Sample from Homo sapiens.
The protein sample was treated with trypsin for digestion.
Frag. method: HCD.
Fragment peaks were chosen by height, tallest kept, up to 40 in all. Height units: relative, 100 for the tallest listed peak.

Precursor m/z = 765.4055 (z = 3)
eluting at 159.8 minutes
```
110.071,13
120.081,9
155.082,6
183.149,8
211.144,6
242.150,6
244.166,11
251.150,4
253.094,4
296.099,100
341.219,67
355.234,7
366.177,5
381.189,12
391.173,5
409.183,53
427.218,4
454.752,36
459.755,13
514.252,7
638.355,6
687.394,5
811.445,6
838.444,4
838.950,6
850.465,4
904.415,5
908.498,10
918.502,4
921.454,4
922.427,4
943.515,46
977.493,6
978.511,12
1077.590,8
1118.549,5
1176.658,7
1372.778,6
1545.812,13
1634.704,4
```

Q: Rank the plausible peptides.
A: (+43.01)-DHIPITDSPVVVQQHMLPPK
Match probability: 0.99

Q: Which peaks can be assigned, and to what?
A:
y2 244.166
y3 341.219
y7 850.465
y8 978.511
y9 1077.590
y10 1176.658
y12 1372.778
y15(2+) 838.444
y17(2+) 943.515
b2 296.099
b3 409.183
b8 922.427
b10 1118.549
b17(2+) 977.493
b3-18 391.173
b8-18 904.415
a3 381.189
internal IP-28 183.149
internal IP 211.144
internal HI 251.150
internal PITD 427.218
internal PITDS 514.252
immonium H 110.071
y15(2+) isotope 838.950

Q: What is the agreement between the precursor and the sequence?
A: The m/z calculates to 765.4036, so the error is +2.5 ppm.

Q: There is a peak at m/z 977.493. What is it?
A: The m/z 977.493 peak is b17(2+), meaning the first 17 residues (DHIPITDSPVVVQQHML), charge 2+.